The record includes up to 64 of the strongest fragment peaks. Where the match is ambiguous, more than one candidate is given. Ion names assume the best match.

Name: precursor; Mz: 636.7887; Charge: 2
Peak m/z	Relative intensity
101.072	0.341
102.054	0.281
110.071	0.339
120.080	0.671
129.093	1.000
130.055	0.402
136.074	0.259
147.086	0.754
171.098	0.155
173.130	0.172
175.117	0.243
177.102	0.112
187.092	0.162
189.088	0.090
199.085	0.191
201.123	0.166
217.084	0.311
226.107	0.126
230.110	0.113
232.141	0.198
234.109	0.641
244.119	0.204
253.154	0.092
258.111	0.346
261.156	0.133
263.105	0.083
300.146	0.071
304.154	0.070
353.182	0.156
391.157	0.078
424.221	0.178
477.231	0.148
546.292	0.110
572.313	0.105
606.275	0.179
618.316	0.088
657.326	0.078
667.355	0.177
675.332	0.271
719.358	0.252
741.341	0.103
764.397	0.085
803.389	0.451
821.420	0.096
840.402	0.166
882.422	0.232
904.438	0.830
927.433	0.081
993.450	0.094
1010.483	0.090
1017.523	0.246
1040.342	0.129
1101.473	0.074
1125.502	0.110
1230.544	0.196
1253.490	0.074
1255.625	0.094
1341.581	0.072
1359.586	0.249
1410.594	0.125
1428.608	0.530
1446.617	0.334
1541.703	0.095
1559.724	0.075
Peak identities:
261.156	y2
477.231	y4
606.275	y5
719.358	y6
882.422	y7
1010.483	y8
1125.502	y9
263.105	b2
391.157	b3
993.450	y8-NH3
101.072	immonium Q
102.054	immonium E
120.080	immonium F
136.074	immonium Y
ID: FDQYLESENK - 0.99
Monoisotopic mass: 1271.5670 Da
Error: -3.3 ppm
Cleavages seen: 7 of 9
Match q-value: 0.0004
Measured neutral mass: 1271.563 Da

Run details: The protease here was trypsin.